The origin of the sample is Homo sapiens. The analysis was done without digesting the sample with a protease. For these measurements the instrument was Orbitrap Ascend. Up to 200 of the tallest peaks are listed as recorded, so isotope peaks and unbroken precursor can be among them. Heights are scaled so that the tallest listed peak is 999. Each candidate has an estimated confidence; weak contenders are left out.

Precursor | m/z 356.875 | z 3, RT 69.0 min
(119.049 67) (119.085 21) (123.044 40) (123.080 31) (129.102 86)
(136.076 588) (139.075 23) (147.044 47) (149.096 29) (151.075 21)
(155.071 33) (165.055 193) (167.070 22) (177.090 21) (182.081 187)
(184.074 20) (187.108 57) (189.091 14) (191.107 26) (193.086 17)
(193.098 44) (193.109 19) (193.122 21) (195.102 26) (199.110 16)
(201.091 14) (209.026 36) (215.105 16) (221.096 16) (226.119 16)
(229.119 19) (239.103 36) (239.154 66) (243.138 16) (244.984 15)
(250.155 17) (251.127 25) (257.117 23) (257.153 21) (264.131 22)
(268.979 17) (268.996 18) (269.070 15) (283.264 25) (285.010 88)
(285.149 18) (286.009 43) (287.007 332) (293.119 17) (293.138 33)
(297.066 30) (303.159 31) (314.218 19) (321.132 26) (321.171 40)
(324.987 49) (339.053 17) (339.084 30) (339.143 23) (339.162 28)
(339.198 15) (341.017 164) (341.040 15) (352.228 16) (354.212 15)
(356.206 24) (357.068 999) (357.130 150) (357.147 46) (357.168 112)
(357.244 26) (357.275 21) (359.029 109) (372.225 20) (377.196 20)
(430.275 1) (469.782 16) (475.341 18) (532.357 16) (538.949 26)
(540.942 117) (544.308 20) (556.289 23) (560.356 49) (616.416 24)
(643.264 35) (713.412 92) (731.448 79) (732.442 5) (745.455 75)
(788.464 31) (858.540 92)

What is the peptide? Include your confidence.
KKFVIDVGY [high]

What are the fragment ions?
182.081: y1 +Y, 239.103: y2 +G, 129.102: b2²⁺ +KK, 616.416: b5 +FVI, 731.448: b6 +D, 136.076: Y immonium